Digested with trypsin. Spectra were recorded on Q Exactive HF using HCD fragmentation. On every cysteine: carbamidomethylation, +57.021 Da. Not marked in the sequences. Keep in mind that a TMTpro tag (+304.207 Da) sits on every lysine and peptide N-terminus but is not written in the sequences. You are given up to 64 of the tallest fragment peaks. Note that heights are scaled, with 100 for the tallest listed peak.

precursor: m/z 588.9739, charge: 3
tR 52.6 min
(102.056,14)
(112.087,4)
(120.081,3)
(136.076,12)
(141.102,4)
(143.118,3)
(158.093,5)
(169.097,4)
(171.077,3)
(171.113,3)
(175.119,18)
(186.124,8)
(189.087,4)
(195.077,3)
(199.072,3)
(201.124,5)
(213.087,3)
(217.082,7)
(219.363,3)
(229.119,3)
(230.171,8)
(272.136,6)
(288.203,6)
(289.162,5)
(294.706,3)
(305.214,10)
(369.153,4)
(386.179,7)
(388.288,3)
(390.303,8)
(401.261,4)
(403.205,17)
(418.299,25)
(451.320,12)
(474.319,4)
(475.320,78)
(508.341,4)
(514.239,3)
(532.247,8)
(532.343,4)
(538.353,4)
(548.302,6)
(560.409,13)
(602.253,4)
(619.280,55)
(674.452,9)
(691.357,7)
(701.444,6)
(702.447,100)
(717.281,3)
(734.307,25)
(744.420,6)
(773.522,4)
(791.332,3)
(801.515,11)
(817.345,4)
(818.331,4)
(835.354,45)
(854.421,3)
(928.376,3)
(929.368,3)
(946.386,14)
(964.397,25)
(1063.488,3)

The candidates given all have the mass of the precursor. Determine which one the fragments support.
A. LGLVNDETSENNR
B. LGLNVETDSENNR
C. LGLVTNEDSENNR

B = LGLNVETDSENNR.

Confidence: 99%
Interpreted peaks: 175.119: y1, 289.162: y2, 403.205: y3, 532.247: y4, 619.280: y5, 734.307: y6, 835.354: y7, 964.397: y8, 418.299: b1, 475.320: b2, 702.447: b4, 801.515: b5, 158.093: y1-NH3, 272.136: y2-NH3, 386.179: y3-NH3, 514.239: y4-H2O, 602.253: y5-NH3, 717.281: y6-NH3, 817.345: y7-H2O, 818.331: y7-NH3, 946.386: y8-H2O, 390.303: a1, 560.409: a3, 674.452: a4, 773.522: a5, 143.118: internal GL-CO, 171.113: internal GL, 189.087: internal TD-CO, 199.072: internal TD-H2O, 201.124: internal VE-CO, 217.082: internal TD, 229.119: internal VE, 102.056: immonium E, 112.087: immonium R-NH3, 305.214: cleaved tag